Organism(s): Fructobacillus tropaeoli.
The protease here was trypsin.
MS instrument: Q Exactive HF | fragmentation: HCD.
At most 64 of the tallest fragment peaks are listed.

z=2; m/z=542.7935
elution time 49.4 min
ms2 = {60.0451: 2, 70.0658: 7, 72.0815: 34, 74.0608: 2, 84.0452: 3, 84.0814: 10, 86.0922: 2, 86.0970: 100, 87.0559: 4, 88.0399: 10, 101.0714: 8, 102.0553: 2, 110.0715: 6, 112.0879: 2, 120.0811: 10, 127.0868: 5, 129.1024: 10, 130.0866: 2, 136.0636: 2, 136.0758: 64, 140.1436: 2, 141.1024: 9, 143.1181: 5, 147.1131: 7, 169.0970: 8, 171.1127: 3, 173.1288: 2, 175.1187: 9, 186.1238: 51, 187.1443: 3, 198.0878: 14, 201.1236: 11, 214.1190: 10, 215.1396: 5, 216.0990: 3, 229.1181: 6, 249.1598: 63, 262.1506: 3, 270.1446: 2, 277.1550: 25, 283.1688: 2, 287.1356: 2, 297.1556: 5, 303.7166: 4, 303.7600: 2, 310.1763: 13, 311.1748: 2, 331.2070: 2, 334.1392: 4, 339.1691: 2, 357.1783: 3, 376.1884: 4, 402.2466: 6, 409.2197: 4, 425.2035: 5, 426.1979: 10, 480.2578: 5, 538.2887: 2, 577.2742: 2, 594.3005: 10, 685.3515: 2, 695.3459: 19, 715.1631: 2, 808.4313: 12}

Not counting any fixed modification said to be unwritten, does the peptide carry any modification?
No modification to report.

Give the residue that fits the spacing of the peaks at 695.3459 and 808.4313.
Observed difference: 113.0854. Matching residue: leucine or isoleucine (L/I). Residue mass: 113.0841.

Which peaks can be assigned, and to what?
175.1187 y1; 262.1506 y2; 409.2197 y3; 480.2578 y4; 594.3005 y5; 695.3459 y6; 808.4313 y7; 277.1550 b2; 577.2742 y5-NH3; 339.1691 y6-H2O(2+); 249.1598 a2; 187.1443 int LT-CO; 198.0878 int TN-H2O; 215.1396 int LT; 216.0990 int TN; 287.1356 int TNA; 60.0451 immonium S; 74.0608 immonium T; 86.0970 immonium L/I; 87.0559 immonium N; 112.0879 immonium R-NH3; 120.0811 immonium F; 136.0758 immonium Y

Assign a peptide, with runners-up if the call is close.
1. LYLTNAFSR (99%)